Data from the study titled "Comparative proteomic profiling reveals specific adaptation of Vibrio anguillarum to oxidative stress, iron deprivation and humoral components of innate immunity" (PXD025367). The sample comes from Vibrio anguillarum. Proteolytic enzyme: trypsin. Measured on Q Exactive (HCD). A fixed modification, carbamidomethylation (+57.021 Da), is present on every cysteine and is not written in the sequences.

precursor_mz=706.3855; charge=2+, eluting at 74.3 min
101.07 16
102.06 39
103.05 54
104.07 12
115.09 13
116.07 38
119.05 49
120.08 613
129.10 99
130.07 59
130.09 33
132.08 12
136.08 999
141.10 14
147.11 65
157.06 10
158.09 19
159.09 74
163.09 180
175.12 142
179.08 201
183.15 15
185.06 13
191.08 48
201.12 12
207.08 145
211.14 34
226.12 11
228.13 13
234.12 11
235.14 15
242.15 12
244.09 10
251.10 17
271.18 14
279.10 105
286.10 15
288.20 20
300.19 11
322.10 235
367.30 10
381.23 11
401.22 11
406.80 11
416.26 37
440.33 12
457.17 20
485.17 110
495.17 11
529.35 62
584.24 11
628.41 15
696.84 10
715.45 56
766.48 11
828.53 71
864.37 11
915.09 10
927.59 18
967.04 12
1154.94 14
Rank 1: (carb)-YDYVLSVLQLR [highly likely, 90%]
Formula: C65H102N16O19; Intensity explained: 58%; Cleavages seen: 10 of 10; From protein: Outer membrane protein TolC (tolC, A0AAW4AV72); Location: 403-413; Species: Vibrio anguillarum
Assigned peaks: 101.07 = immonium Q | 136.08 = immonium Y | 158.09 = y1-NH3 | 175.12 = y1 | 179.08 = a1 | 201.12 = internal LS | 207.08 = b1 | 242.15 = internal LQ | 251.10 = internal DY-CO | 271.18 = y2-NH3 | 279.10 = internal DY | 288.20 = y2 | 300.19 = internal VLS | 322.10 = b2 | 416.26 = y3 | 457.17 = a3 | 485.17 = b3 | 529.35 = y4 | 584.24 = b4 | 628.41 = y5 | 715.45 = y6 | 828.53 = y7 | 927.59 = y8